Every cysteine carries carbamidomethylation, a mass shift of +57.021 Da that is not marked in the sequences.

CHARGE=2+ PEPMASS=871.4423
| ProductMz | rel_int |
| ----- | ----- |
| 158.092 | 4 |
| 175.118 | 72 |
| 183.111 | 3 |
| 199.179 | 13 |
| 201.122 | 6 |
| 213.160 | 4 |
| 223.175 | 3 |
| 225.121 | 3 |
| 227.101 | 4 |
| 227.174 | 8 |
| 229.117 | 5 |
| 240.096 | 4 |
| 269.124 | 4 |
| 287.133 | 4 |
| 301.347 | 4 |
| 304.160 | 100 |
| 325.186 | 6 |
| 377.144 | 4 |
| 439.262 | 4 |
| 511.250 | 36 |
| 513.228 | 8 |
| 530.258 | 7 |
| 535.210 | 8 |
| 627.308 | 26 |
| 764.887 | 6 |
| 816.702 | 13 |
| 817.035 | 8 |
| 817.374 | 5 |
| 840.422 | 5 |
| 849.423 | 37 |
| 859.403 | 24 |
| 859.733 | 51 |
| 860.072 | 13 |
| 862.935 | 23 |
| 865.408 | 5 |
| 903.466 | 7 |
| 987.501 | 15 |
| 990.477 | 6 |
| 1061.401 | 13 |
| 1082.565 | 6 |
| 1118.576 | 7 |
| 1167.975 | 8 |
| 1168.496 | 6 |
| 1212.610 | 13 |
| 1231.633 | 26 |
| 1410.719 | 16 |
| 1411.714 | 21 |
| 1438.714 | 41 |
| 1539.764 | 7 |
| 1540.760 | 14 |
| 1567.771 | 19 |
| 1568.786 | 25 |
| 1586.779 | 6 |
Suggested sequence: no reliable match

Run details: Organism of origin: Nitrospira marina Nb-295. Experimental condition: strain: Nb-295; material: cells. Digestion: trypsin. Data acquired on Q Exactive.